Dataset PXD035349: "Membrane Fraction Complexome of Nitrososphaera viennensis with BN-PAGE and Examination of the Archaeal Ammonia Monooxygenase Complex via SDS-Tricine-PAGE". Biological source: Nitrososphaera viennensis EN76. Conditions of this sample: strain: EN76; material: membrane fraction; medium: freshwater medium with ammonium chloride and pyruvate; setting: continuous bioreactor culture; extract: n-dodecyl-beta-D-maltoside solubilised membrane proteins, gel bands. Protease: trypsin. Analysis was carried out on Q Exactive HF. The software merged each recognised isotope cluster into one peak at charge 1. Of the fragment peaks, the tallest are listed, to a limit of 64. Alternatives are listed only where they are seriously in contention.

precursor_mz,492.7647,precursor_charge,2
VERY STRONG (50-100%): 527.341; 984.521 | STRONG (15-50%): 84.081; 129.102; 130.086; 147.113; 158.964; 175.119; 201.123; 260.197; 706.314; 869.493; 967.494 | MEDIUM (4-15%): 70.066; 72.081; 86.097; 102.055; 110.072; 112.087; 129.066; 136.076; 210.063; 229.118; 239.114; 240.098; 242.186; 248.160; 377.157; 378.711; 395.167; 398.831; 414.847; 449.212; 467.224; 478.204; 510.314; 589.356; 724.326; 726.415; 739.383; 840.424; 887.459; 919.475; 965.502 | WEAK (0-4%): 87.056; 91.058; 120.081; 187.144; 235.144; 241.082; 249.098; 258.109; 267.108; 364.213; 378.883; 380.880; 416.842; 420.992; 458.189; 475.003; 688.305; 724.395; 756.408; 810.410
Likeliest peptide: DINDPVRR
Certainty: 55%
Also possible: EQHTLDIK with an M+1 precursor, probability 20%
More than one peptide fits the precursor and some of the fragments.
Precursor neutral mass: 983.515 Da
Peak annotations for the leading candidate:
- 175.119: y1
- 527.341: y4
- 756.408: y6
- 378.711: y6^2+
- 869.493: y7
- 229.118: b2
- 458.189: b4
- 810.410: b7
- 510.314: y4-17
- 739.383: y6-17
- 201.123: a2
- 984.521: prec
- 70.066: P immonium
- 72.081: V immonium
- 86.097: L/I immonium
- 87.056: N immonium
- 112.087: R-17 immonium